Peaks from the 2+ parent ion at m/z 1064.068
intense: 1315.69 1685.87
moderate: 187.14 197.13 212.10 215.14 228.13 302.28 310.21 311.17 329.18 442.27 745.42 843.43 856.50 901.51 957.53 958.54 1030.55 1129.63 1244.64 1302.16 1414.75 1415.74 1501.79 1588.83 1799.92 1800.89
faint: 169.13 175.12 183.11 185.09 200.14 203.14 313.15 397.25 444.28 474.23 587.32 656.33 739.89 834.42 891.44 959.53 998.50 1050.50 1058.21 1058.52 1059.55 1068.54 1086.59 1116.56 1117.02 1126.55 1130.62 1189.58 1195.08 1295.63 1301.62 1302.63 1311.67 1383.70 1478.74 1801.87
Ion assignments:
mz,ion
185.09,int(PS)
187.14,a(2)
197.13,b(2)-H2O
200.14,int(IN-CO)
203.14,y(2)
212.10,int(NP)
215.14,b(2)
228.13,int(IN)
310.21,b(3)-H2O
311.17,int(TIN-H2O)
329.18,int(TIN)
442.27,b(4)
745.42,y(7)
834.42,y(17)-H2O²⁺
843.43,y(17)²⁺
891.44,y(18)-H2O²⁺
901.51,y(9)
998.50,b(10)
1030.55,y(10)
1129.63,y(11)
1244.64,y(12)
1315.69,y(13)
1414.75,y(14)
1501.79,y(15)
1588.83,y(16)
1685.87,y(17)
1799.92,y(18)
Peptide: LTINPSSVADVEGVRDVATAL
Confidence: 99%
Alternative assignments: none found
Modifications: none | Calculated monoisotopic mass: 2126.1219 Da | Explained intensity: 61% | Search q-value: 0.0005 | Protein match: NAD(P)-binding domain-containing protein (Esi_0120_0054, D7FIH3) | Protein positions: 681-701 | Observed mass: 2126.121 Da | Order not shown by the fragments: L1-T2, G13-V14, R15-T19, A20-L21

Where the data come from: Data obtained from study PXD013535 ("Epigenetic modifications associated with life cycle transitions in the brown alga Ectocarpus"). The sample is from Ectocarpus siliculosus. Experimental condition: strain: Ec32; material: histones from isolated nuclei; extract: acid-extracted histones, SDS-PAGE gel band, protease digest. Protease used: trypsin. The spectra come from Q Exactive HF-X, and fragmentation was by HCD.